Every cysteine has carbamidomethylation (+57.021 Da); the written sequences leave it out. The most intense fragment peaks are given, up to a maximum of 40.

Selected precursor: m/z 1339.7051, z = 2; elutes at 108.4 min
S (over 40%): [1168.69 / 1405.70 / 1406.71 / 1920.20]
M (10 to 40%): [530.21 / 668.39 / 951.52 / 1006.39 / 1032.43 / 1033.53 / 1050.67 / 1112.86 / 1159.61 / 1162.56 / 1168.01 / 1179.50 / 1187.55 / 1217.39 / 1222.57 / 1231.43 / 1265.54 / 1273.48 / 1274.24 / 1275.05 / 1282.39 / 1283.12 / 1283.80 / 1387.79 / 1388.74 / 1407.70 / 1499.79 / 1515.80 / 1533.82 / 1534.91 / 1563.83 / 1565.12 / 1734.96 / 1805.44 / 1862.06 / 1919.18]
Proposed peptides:
1. DIDGFLVGGASLKPEFHNIVNVHSL, very high, 99%
Modified residues: none
Molecular formula: C122H188N32O36
Share of listed intensity explained: 55%
Bond coverage: 9 of 24
Protein: Triosephosphate isomerase (tpi1, P07669)
Location: 225-249
Order not shown by the fragments: I2-D3, G4-V7, G9-L12, P14-E15, F16-I19, V20-N21, V22-L25
Assigned peaks: {"668.39": "y6", "1179.50": "y10", "1405.70": "y12", "1533.82": "y13", "1862.06": "y17", "1919.18": "y18", "1168.01": "y22++", "1282.39": "y24++", "1499.79": "b15", "1112.86": "b21++", "1162.56": "y10-NH3", "1387.79": "y12-H2O", "1515.80": "y13-H2O", "530.21": "b5-H2O", "1032.43": "b11 or y9", "1406.71": "y12 iso1", "1534.91": "y13 iso1", "1920.20": "y18 iso1"}

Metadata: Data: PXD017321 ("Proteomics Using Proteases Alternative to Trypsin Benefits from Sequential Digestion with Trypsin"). The sample derives from Schizosaccharomyces pombe OY26. Sample conditions: strain: oy26; material: whole cell lysate; extract: in-gel digest with AspN. Digestion enzyme: Asp-N. Instrument and fragmentation method: LTQ Orbitrap Elite, CID. Low-resolution MS/MS; allow 0.5 m/z on fragment masses.